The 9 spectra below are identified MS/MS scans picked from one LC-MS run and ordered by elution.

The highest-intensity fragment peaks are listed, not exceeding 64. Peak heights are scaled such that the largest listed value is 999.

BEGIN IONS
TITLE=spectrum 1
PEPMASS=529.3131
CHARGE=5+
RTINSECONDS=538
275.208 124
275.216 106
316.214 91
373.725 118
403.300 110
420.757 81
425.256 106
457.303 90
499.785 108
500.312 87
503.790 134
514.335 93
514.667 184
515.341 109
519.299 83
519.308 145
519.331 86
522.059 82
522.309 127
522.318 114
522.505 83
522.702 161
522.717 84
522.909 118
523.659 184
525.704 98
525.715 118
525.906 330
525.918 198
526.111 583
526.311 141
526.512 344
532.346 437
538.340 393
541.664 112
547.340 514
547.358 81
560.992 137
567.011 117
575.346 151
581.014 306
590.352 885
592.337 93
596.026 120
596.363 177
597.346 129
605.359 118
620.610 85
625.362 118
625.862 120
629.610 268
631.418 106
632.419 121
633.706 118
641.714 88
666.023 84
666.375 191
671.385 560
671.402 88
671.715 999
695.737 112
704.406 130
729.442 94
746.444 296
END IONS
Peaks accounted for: y2 +KK at 275.208, y3 +K at 403.300, y4 +E at 532.346, y5 +V at 631.418, y5++ at 316.214, y6 +D at 746.444, y6++ at 373.725, b14+++ at 523.659, b15+++ +A at 547.340, b16+++ +E at 590.352, b18+++ +QD at 671.385, b19+++ +V at 704.406, y4-H2O at 514.335, parent-H2O^5 at 525.704, parent-NH3^5 at 525.906, parent-NH3^5 iso1 at 526.111, parent-NH3^5 iso2 at 526.311, parent-NH3^5 iso3 at 526.512, b18+++ iso1 at 671.715
Matches:
- ARLFGIRAKRAKEAAEQDVEKKK, 90%
PTMs: none | Neutral mass: 2641.529 Da | Residues whose order the peaks leave open: A1-A14

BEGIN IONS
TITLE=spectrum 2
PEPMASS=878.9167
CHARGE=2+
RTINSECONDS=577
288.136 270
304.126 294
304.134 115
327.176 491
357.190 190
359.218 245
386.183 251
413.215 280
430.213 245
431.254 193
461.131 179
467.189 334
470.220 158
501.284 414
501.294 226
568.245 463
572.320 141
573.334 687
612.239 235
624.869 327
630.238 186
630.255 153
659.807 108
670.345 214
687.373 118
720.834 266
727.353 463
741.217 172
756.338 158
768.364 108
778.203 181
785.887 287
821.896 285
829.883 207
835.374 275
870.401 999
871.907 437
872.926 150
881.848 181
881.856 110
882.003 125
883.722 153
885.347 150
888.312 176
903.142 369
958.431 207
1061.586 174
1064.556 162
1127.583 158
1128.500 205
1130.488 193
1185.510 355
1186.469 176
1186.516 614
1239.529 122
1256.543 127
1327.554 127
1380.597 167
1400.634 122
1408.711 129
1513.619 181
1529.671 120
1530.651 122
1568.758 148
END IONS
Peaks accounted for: y4 at 304.126, y5 +Y at 467.189, y6 +Y at 630.255, y13 at 1128.500, y14 +G at 1185.510, y15 +A at 1256.543, y16 +A at 1327.554, y18 +MA at 1529.671, b3 +VKM at 359.218, b5 +AA at 501.284, b6 +A at 572.320, b14 at 1127.583, b16++ +YY at 727.353, y15-NH3 at 1239.529, b4-NH3 at 413.215, parent-NH3++ at 870.401
Matches:
- VKMAAAGGGGGGGRYYGGGN, 90%
PTMs: none | Neutral mass: 1755.819 Da | Residues whose order the peaks leave open: V1-K2, G8-R14, G17-N20

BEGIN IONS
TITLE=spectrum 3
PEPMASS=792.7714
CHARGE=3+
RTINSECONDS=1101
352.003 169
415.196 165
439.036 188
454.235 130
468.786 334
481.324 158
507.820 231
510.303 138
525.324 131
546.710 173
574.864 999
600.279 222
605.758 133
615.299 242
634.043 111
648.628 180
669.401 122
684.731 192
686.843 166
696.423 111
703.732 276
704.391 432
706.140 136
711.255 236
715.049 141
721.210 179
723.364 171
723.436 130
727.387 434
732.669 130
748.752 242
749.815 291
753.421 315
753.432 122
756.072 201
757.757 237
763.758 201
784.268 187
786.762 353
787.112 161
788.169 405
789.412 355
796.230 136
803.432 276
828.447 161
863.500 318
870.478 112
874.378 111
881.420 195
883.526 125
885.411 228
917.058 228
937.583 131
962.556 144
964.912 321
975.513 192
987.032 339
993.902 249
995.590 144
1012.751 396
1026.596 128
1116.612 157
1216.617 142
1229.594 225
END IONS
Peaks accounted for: y4 at 454.235, y14++ at 789.412, b9++ at 468.786, b10++ +I at 525.324, b11++ +V at 574.864, b14++ +LED at 753.432, parent-H2O+++ at 786.762
Matches:
- LSVKAKTAHIVLEDGTKMKGYS, 90%
PTMs: none | Neutral mass: 2375.292 Da | Residues whose order the peaks leave open: L1-A8, L12-D14, G15-M18, K19-S22

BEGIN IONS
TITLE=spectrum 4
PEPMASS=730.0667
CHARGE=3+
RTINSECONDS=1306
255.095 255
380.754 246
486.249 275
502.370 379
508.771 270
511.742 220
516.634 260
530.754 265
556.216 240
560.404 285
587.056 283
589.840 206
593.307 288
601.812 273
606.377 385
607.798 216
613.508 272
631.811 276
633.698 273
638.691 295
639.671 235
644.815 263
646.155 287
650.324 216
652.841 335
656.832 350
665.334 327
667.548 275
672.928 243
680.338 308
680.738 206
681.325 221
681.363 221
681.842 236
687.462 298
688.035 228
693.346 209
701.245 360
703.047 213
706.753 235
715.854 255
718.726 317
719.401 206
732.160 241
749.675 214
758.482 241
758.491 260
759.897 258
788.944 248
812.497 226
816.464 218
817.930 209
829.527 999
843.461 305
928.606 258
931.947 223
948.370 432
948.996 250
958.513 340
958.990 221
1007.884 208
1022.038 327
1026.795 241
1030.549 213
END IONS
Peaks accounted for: y4 at 502.370, y6 +QG at 687.462, y7 +A at 758.491, y8 +A at 829.527, y9 +V at 928.606, b9++ at 530.754, b12++ +EAV at 680.338, b13++ +A at 715.854, y8-NH3 at 812.497, b5-H2O at 556.216, b18-NH3++ at 948.996
Matches:
- DEETVRKAMEAVAAQGKVKK, 90%
PTMs: none | Neutral mass: 2187.178 Da | Residues whose order the peaks leave open: D1-M9, E10-A11, Q15-G16, K17-K20

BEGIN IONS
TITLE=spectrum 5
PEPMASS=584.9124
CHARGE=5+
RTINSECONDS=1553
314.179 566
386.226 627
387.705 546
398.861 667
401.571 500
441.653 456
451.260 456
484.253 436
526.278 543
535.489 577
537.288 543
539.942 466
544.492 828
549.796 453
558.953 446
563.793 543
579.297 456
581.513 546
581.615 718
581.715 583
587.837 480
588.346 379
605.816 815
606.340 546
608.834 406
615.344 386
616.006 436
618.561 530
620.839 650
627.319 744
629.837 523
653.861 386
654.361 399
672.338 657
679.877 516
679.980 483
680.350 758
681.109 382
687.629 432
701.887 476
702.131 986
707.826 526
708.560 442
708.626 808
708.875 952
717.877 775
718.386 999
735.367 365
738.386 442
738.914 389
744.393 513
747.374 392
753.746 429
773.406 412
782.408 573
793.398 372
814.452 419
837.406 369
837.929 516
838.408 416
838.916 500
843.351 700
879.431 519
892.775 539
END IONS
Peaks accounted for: y10++ at 587.837, y12++ +EM at 717.877, y13++ +E at 782.408, b6 at 773.406, b7++ +K at 451.260, b10++ +NLT at 615.344, y12-H2O++ at 708.875, y14-NH3++ at 837.929, b10-H2O++ at 606.340, b12-NH3++ at 735.367, parent-NH3^5 at 581.513, parent-NH3^5 iso1 at 581.715
Matches:
- LSREMRKNLTQEEMQRMSTRVLLA, 90%
PTMs: none | Neutral mass: 2919.526 Da | Residues whose order the peaks leave open: L1-R6, N8-T10, E13-M14, Q15-A24

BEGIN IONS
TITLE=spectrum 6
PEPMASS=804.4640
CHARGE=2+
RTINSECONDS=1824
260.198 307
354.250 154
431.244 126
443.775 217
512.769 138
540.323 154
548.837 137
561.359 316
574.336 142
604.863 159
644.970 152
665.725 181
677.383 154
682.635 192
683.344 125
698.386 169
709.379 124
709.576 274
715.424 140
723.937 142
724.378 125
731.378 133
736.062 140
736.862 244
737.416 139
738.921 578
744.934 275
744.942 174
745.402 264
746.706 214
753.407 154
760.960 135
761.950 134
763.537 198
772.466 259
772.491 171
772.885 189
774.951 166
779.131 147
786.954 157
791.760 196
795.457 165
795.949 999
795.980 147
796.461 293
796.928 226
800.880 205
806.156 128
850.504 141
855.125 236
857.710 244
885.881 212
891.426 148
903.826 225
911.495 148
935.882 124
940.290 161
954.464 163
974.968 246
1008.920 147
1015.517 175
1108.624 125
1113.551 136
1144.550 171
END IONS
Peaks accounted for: y2 +KL at 260.198, y6 at 737.416, y7 +L at 850.504, b12++ at 738.921, parent-CH4SO++ at 772.466, parent-H2O++ at 795.457, parent-NH3++ at 795.949
Matches:
- QKLQM[Oxidation]ILKDYAKL, 90%
PTMs: oxidation on M5 | Neutral mass: 1606.913 Da | Residues whose order the peaks leave open: Q1-I6, K8-A11

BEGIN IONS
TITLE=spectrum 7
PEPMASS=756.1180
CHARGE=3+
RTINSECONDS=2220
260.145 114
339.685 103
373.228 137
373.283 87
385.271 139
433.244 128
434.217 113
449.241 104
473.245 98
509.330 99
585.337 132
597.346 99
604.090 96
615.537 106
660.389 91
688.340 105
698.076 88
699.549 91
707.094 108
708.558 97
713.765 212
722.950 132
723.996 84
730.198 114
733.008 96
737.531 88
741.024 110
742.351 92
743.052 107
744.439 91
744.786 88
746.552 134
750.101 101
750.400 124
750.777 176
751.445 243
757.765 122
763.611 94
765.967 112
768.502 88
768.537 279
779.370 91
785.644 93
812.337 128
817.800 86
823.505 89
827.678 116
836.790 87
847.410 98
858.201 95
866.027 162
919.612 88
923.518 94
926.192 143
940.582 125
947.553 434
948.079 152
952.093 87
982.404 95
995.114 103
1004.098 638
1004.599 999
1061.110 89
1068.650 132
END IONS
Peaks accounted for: y3 +LLK at 373.283, y7 at 768.537, y9 +GD at 940.582, y14++ at 765.967, y16++ +SL at 866.027, y17++ +Y at 947.553, y18++ +L at 1004.098, b2 +MK at 260.145, b3 +L at 373.228, parent-H2O+++ at 750.101, y18++ iso1 at 1004.599
Matches:
- MKLYSLSVLYKGDPKAVLLK, 90%
PTMs: none | Neutral mass: 2265.332 Da | Residues whose order the peaks leave open: M1-K2, S5-L6, S7-K11, G12-D13, P14-V17, L18-K20

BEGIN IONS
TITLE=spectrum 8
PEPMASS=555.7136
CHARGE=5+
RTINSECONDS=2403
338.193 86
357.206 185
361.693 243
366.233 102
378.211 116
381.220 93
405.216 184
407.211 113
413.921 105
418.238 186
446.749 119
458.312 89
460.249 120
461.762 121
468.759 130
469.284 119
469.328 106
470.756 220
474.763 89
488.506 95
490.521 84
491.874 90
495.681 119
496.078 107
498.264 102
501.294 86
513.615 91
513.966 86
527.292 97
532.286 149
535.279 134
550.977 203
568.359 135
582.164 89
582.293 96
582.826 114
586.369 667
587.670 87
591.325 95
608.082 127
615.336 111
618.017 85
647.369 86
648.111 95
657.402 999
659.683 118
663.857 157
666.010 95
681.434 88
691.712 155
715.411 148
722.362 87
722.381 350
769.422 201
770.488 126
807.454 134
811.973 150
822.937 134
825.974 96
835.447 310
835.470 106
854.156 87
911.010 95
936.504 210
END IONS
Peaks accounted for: y4 at 458.312, y5 +Q at 586.369, y6 +A at 657.402, y7 +I at 770.488, y17+++ at 647.369, b3 +[Acetyl]-AHR at 407.211, b6 +FPA at 722.381, b6++ at 361.693, b7 +L at 835.447, b7++ at 418.238, b8 +T at 936.504, b8++ at 468.759, y16-H2O++ at 911.010, b8-NH3++ at 460.249
Matches:
- [Acetyl]-AHRFPALTPEQKKELSEIAQRIVA, 90%
PTMs: acetylation on the N-terminus | Neutral mass: 2773.532 Da | Residues whose order the peaks leave open: A1-R3, F4-A6, P9-E17, R21-A24

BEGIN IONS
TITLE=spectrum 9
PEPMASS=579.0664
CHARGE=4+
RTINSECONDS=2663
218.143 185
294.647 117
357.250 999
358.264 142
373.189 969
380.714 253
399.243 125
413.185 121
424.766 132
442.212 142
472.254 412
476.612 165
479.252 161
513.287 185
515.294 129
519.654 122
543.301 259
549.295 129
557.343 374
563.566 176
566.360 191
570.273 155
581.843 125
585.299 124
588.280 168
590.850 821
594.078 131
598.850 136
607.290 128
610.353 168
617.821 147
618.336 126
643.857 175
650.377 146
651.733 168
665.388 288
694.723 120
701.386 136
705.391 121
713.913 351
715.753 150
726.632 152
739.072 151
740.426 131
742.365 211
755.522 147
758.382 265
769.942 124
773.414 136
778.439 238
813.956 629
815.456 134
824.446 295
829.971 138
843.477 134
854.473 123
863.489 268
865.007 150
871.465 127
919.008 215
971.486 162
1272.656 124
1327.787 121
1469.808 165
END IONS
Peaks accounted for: y3 +PLK at 357.250, y11++ at 590.850, y13++ +VF at 713.913, y14++ +E at 778.439, y15++ +A at 813.956, y16++ +V at 863.489, b5 at 588.280, b7 +VA at 758.382, y11-H2O++ at 581.843, y17-NH3++ at 919.008, b4-H2O at 442.212, b5-H2O at 570.273, internal-QPF at 373.189, internal-PFQV at 472.254
Matches:
- SQPFQVAEVFTGHMGKLVPLK, 90%
PTMs: none | Neutral mass: 2312.236 Da | Residues whose order the peaks leave open: S1-Q5, V9-F10, T11-V18, P19-K21

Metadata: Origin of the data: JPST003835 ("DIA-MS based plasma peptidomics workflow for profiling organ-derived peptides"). The sample comes from Mus musculus. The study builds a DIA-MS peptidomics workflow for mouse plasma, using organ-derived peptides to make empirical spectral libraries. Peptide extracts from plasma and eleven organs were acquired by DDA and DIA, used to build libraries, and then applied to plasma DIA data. Endogenous peptide extraction from mouse plasma (6 µL equivalent) and organs (400 µg equivalent); timsTOF HT LC-MS with DDA and DIA acquisition; some liver DDA runs compare precursor charge ranges 1-5 and 2-5. Conditions of this sample: material: liver; extract: endogenous peptide extract. Note that the peptides were measured with no protease digestion. Measurements were performed with timsTOF HT as the instrument.